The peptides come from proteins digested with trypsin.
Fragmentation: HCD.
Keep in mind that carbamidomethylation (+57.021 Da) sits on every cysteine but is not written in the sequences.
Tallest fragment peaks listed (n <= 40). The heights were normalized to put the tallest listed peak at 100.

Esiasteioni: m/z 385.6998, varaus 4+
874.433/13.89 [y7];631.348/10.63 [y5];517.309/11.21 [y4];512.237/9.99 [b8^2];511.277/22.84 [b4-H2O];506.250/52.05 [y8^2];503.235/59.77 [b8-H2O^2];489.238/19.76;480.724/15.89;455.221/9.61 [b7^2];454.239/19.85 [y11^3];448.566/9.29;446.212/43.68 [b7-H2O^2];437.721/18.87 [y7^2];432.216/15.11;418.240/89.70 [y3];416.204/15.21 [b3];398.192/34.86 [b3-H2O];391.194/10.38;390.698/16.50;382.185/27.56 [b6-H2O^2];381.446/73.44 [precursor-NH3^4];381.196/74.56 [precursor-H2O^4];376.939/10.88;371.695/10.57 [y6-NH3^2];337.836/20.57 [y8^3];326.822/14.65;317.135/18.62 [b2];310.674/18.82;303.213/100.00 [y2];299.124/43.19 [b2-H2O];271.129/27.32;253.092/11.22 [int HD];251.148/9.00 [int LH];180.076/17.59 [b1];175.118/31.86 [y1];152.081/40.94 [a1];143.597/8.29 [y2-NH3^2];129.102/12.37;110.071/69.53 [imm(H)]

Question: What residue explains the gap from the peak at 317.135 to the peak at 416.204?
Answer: The gap equals 99.069 and corresponds to valine (V), which has a residue mass of 99.068.

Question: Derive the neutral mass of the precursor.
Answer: 1538.770 Da, calculated as (m/z − 1.00728) × 4.

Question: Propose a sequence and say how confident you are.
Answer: (+42.01)-HHVLHDQNVDKR, probability 99%